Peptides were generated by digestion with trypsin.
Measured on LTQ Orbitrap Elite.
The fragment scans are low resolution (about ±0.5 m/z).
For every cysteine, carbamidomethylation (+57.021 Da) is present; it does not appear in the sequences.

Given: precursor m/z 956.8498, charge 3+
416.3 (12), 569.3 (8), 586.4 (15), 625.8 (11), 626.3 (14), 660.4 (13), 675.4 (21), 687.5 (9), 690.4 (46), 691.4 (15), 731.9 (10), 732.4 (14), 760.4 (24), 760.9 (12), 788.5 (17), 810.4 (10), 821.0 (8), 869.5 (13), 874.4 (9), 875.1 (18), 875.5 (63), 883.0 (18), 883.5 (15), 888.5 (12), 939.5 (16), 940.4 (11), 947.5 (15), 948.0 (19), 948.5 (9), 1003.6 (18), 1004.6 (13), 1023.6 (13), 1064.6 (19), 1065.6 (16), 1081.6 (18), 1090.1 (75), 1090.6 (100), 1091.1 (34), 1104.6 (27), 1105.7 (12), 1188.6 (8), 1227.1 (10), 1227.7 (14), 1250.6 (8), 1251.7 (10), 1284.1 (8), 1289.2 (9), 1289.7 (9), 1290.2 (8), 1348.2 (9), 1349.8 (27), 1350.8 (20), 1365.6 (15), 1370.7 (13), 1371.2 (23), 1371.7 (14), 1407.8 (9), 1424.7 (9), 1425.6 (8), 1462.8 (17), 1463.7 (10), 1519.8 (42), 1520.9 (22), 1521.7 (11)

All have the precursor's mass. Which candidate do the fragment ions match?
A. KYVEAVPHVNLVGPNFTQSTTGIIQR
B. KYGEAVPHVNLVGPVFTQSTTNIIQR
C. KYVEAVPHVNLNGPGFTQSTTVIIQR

A, peptide KYVEAVPHVNLVGPNFTQSTTGIIQR. Matched b and y ion counts: 30 for A, 8 for B and 16 for C.

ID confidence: 99%
Annotated peaks:
y(3): 416.3
b(10)²⁺ or y(5)-NH3: 569.3
y(5): 586.4
b(11)²⁺: 625.8
b(12)²⁺: 675.4
y(6): 687.5
b(6): 690.4
b(6)+i: 691.4
y(13)²⁺: 731.9
y(14)²⁺ or y(21)³⁺: 760.4
y(7): 788.5
y(15)²⁺: 810.4
y(8): 875.5
b(16)²⁺: 883.0
y(9): 1003.6
y(9)+i: 1004.6
b(9): 1023.6
y(20)²⁺: 1090.1
y(10): 1104.6
y(10)+i: 1105.7
b(23)²⁺: 1227.1
b(11): 1250.6
y(11): 1251.7
y(24)²⁺: 1289.7
b(25)²⁺: 1348.2
b(12): 1349.8
b(12)+i: 1350.8
y(12): 1365.6
y(25)²⁺: 1371.2
y(13): 1462.8
y(13)+i: 1463.7
y(14): 1519.8
y(14)+i: 1520.9